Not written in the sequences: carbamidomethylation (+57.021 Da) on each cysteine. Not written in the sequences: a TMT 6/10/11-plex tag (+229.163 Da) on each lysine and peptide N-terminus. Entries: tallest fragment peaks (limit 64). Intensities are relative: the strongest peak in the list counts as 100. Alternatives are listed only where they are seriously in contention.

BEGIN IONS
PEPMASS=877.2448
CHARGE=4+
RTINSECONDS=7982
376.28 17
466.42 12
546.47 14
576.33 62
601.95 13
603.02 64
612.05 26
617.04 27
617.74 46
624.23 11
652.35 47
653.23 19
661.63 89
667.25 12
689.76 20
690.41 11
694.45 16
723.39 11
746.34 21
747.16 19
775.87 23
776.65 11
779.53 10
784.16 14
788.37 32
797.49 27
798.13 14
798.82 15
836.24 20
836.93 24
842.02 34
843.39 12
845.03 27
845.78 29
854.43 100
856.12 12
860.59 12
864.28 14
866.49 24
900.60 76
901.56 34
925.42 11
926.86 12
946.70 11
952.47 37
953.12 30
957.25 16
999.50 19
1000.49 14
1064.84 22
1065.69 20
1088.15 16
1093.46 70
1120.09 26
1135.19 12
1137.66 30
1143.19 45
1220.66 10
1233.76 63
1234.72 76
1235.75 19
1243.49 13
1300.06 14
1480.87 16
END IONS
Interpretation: TLAHPCLSLVGNTLPVSALVPHVGGALPTATGR
Estimated probability: 99%
Could also be: none
Modifications: only the fixed ones
Molecular formula: C153[13C]4H262N43[15N]O44S
Cleavages seen: 10 of 32
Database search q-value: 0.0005
Protein match: Pyruvate:ferredoxin oxidoreductase (PAPYR_12211, A0ABQ8U3W5)
Neutral mass: 3504.950 Da
Peak annotations:
843.39: y9+
900.60: y10+
999.50: y11+
1233.76: y13+
617.74: y13++
957.25: y20++
1064.84: y22++
1093.46: y23++
652.35: b4+
612.05: b9++
661.63: b10++
797.49: b13++
854.43: b14++
952.47: b16++ or y29+++
653.23: b4+ iso1
901.56: y10+ iso1
1000.49: y11+ iso1

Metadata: Biological source: Paratrimastix pyriformis. Peptides were generated by digestion with trypsin. Fragment spectra were generated by CID and measured on Orbitrap Fusion. MS2 resolution: low (0.5 m/z tolerance).